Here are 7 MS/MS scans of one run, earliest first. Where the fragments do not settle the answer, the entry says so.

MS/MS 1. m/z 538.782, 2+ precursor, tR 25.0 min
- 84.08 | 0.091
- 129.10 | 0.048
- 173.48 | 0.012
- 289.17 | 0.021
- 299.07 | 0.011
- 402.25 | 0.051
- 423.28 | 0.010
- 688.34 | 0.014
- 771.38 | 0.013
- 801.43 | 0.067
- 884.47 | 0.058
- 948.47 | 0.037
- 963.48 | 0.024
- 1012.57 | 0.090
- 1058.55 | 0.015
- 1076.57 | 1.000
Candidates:
* KM[+15.9949]GNLDNRI	good
Mods: oxidation on M2
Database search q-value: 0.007
Protein: ATP-binding cassette sub-family D member 3 (ABCD3, P28288)
Species: Homo sapiens
Precursor neutral mass: 1075.549 Da
Assignments: y3 +NRI 402.25, y7 801.43, y8 +M[+15.9949] 948.47, imm. K-NH3 84.08

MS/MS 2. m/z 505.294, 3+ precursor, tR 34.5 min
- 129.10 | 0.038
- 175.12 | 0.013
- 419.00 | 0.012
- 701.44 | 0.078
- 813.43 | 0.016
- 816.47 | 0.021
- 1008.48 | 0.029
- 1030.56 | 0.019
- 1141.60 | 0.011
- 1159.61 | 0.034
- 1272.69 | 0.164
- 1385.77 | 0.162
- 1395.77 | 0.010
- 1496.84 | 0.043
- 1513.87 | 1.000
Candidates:
* KLIEVDDERKLR	firm
Mods: none
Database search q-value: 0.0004
Protein: Small ribosomal subunit protein eS6 (RPS6, P62753)
Species: Homo sapiens
Precursor neutral mass: 1512.860 Da
Assignments: y1 +R 175.12, y5 701.44, y6 +D 816.47, y8 +VD 1030.56, y9 +E 1159.61, y10 +I 1272.69, y11 +L 1385.77, b7 813.43, y9-H2O 1141.60, parent 1513.87

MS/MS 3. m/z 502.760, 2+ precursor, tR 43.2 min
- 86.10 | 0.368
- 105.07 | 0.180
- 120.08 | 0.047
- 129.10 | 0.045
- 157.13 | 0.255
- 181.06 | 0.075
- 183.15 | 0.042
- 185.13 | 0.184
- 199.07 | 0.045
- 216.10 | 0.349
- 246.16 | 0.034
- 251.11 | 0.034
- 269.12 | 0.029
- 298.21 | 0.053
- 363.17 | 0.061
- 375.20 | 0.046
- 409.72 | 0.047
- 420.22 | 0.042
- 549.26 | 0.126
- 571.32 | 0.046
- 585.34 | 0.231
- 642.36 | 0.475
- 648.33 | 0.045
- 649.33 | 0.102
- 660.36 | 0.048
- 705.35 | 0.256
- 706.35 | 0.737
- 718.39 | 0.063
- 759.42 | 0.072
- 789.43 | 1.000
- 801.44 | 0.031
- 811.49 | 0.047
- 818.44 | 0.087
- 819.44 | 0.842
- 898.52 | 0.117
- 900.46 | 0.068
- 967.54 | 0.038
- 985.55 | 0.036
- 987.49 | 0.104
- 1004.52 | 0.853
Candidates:
* SQFGPIERA	firm
Mods: none
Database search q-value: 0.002
Protein: Splicing factor, proline- and glutamine-rich (SFPQ, P23246)
Species: Homo sapiens
Precursor neutral mass: 1003.505 Da
Assignments: y2 +RA 246.16, y3 +E 375.20, y5 +PI 585.34, y6 +G 642.36, y7 +F 789.43, b2 +SQ 216.10, b3 +F 363.17, y8-NH3 900.46, b2-NH3 199.07, parent 1004.52, imm. L/I 86.10, imm. F 120.08
Likely co-fragmented peptide: ALLGVERASS (2+), giving b2 185.13, b3 298.21, y4 420.22, y5 549.26, y6 648.33, y7 705.35, y8 818.44

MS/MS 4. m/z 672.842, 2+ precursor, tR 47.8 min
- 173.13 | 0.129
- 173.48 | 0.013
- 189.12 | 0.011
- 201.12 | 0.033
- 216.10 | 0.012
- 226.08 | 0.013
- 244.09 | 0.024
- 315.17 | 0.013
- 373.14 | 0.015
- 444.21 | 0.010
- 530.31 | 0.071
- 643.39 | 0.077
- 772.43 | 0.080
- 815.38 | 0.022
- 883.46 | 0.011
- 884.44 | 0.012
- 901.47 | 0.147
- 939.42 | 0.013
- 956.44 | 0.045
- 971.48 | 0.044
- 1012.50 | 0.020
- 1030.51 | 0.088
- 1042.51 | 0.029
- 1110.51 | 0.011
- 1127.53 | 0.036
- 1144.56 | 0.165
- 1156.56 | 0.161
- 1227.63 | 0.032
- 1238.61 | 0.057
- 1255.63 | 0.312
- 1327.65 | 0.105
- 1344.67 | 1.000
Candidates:
* SLNEEEIRANVA	firm
Mods: none
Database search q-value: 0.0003
Protein: Syntenin-1 (SDCBP, O00560)
Species: Homo sapiens
Precursor neutral mass: 1343.669 Da
Assignments: y2 +VA 189.12, y5 +RAN 530.31, y6 +I 643.39, y7 +E 772.43, y8 +E 901.47, y9 +E 1030.51, y10 +N 1144.56, b2 +SL 201.12, b3 +N 315.17, b4 +E 444.21, b7 +EEI 815.38, b8 +R 971.48, b9 +A 1042.51, b10 +N 1156.56, b11 +V 1255.63, y8-H2O 883.46, y8-NH3 884.44, y9-H2O 1012.50, y10-NH3 1127.53, b11-NH3 1238.61, a2 173.13, a11 1227.63, parent 1344.67, int(NE-CO) 216.10, int(NE-H2O) 226.08, int(NE) 244.09, int(NEE) 373.14

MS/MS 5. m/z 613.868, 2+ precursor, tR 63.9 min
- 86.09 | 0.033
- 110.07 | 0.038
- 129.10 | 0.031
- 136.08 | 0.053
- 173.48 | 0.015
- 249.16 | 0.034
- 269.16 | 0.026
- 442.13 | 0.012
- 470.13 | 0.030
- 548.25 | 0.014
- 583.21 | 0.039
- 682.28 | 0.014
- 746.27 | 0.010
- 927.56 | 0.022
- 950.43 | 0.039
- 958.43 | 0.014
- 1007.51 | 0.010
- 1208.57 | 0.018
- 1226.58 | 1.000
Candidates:
* WLAEKLPTLR	tentative
Precursor neutral mass: 1225.721 Da
Assignments: y8 927.56, imm. L/I 86.09

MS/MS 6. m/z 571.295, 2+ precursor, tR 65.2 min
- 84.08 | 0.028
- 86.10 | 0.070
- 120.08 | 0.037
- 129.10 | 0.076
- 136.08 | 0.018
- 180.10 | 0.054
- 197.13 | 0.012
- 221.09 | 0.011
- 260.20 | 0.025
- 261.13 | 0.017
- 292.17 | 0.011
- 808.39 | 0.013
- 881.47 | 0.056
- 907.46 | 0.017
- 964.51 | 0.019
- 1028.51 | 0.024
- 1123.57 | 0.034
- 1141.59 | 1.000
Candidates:
* LM[+15.9949]ETDLYKL	good
Mods: oxidation on M2
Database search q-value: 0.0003
Precursor neutral mass: 1140.575 Da
Assignments: y2 +KL 260.20, y7 881.47, y8 +M[+15.9949] 1028.51, b2 +LM[+15.9949] 261.13, b2-CH4SO 197.13, parent 1141.59, imm. K-NH3 84.08, imm. L/I 86.10, imm. Y 136.08

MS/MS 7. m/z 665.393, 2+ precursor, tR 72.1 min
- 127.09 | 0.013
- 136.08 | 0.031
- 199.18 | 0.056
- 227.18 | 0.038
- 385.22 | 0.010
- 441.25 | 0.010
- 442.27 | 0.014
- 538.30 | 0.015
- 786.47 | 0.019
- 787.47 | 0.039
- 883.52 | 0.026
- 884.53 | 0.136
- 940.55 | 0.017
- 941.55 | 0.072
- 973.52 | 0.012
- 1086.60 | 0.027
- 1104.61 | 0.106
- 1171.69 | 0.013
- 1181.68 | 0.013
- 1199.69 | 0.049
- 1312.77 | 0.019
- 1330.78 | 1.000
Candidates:
* LLYGPPGTGKTLL	speculative
* LLYGPPGTGKTLI	speculative
* ILYGPPGTGKTLL	speculative
Precursor neutral mass: 1328.771 Da
Assignments, assuming the first: y8 786.47, y9 +P 883.52, y9^2+ 442.27, y10 +G 940.55, b2 +LL 227.18, a2 199.18, imm. Y 136.08

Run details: The analysed material came from Homo sapiens. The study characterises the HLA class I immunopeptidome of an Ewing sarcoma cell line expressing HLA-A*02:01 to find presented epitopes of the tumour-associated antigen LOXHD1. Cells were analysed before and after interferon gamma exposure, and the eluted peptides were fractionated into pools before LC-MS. Sample details: run type: fraction series; strain: SK-N-MC expressing HLA-A*02:01; material: cells; health: Ewing sarcoma; treatment: untreated; extract: HLA class I peptides (bb7.2 immunoprecipitation); fraction: 5. Prep note: protease digestion skipped. Note that the instrument was Orbitrap Fusion.